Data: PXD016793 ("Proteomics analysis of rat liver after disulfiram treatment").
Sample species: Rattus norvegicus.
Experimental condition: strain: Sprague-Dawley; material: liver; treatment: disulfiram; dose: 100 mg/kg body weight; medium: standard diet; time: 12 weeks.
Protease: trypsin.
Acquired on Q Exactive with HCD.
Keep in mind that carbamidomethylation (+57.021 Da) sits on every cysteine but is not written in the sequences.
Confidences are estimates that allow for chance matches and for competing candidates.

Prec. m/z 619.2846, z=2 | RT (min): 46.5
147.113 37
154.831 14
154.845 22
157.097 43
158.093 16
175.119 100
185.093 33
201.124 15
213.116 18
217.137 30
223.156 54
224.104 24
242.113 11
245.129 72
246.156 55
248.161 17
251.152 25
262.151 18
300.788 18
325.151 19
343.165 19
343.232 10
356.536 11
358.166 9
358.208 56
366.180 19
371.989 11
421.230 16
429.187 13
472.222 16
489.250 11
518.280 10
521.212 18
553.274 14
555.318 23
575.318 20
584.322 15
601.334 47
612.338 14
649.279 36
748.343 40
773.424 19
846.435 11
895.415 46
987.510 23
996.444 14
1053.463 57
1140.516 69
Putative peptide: PSGTFVQCDAR (99%)
PTMs: only the fixed ones | Elemental formula: C51H80N16O18S | Monoisotopic mass: 1236.5557 Da | Precursor error: -0.9 ppm | Bond coverage: 9 of 10 | Protein: Proteasome subunit alpha type-5 (Psma5, P34064) | Residues: 158-168 | Species: Rattus norvegicus | Precursor neutral mass: 1236.555 Da | Termini: one end was not made by the enzyme
Explained peaks: y1 175.119; y10 1140.516; y9 1053.463; y2 246.156; y7 895.415; a2 157.097; y6 748.343; y5 649.279; b2 185.093; b3-H2O 224.104; b4 343.165; b4-H2O 325.151; y4 521.212; y1-NH3 158.093; b5-H2O 472.222; y8 996.444; b3 242.113